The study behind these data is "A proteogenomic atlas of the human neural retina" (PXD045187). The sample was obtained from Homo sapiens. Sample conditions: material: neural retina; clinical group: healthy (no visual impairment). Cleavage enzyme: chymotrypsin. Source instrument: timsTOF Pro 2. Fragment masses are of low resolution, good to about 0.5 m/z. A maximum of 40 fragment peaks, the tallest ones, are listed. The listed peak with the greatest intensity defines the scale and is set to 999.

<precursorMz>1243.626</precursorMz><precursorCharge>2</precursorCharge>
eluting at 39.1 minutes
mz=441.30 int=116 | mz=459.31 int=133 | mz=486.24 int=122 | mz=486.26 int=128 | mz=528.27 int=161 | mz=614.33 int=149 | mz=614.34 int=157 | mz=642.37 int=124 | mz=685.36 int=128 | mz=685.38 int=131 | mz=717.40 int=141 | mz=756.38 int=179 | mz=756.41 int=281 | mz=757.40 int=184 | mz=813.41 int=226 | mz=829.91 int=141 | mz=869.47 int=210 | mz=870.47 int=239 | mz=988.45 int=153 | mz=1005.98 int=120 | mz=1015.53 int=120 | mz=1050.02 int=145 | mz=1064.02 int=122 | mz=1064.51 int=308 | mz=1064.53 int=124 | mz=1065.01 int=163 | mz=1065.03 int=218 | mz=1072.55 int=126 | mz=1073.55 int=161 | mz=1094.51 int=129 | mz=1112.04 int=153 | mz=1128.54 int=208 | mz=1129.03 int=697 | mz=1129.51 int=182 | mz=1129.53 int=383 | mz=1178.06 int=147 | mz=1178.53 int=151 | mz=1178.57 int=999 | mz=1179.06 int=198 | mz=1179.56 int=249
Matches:
  INEKEAALTSEEVGADLEQVEVL: 99%
Modifications: none; Theoretical neutral mass: 2485.2435 Da; Bond coverage: 9 of 22; Protein match: Spectrin alpha chain, non-erythrocytic 1 (SPTAN1, Q13813); Position in protein: 1107-1129; Organism: Homo sapiens; Residues whose order the peaks leave open: I1-E5, T9-V13, A15-Q19, V22-L23
Ion assignments:
mz=441.30 int=116 = y4-H2O | mz=459.31 int=133 = y4 | mz=486.24 int=122 = ? | mz=486.26 int=128 = ? | mz=528.27 int=161 = ? | mz=614.33 int=149 = ? | mz=614.34 int=157 = b5 | mz=642.37 int=124 = ? | mz=685.36 int=128 = ? | mz=685.38 int=131 = b6 | mz=717.40 int=141 = ? | mz=756.38 int=179 = ? | mz=756.41 int=281 = b7 | mz=757.40 int=184 = ? | mz=813.41 int=226 = ? | mz=829.91 int=141 = ? | mz=869.47 int=210 = b8 | mz=870.47 int=239 = ? | mz=988.45 int=153 = ? | mz=1005.98 int=120 = ? | mz=1015.53 int=120 = y9 | mz=1050.02 int=145 = ? | mz=1064.02 int=122 = ? | mz=1064.51 int=308 = b20(2+) | mz=1064.53 int=124 = ? | mz=1065.01 int=163 = ? | mz=1065.03 int=218 = ? | mz=1072.55 int=126 = y10 | mz=1073.55 int=161 = ? | mz=1094.51 int=129 = ? | mz=1112.04 int=153 = ? | mz=1128.54 int=208 = ? | mz=1129.03 int=697 = b21(2+) | mz=1129.51 int=182 = ? | mz=1129.53 int=383 = ? | mz=1178.06 int=147 = b22(2+) or y22-H2O(2+) | mz=1178.53 int=151 = ? | mz=1178.57 int=999 = ? | mz=1179.06 int=198 = ? | mz=1179.56 int=249 = ?